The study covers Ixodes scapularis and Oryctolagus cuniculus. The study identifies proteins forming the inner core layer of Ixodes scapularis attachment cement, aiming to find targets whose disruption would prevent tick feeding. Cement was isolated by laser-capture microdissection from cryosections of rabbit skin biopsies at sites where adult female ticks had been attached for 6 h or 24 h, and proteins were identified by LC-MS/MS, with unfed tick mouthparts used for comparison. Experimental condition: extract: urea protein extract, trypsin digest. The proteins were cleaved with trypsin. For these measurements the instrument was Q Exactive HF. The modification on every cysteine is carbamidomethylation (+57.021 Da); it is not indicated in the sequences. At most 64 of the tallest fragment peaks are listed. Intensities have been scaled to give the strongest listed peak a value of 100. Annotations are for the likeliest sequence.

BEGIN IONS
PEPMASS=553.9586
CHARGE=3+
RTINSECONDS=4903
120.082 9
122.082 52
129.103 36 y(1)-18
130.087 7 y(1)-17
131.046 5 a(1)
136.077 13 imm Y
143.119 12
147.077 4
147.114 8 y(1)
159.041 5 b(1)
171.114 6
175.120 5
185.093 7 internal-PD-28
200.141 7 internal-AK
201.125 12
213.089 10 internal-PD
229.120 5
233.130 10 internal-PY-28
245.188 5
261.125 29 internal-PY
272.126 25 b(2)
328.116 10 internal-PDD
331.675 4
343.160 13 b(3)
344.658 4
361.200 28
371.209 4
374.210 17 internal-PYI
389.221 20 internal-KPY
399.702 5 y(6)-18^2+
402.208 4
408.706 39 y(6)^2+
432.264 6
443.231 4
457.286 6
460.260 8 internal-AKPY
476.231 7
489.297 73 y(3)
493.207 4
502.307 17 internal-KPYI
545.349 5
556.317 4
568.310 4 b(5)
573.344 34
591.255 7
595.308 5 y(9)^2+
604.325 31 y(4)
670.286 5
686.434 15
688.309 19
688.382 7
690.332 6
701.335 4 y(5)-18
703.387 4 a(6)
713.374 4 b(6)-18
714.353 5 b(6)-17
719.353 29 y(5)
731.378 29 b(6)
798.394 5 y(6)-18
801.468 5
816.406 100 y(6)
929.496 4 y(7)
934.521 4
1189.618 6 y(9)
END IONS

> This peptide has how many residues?
Length: 13 residues.

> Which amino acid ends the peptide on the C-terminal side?
Residue: lysine (K).

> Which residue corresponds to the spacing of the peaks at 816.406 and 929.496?
Observed 113.090, residue mass 113.084, matched to leucine or isoleucine (L/I).

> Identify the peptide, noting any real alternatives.
[Carbamyl]-DLAKPYIPDDWRK
Confidence: 0.85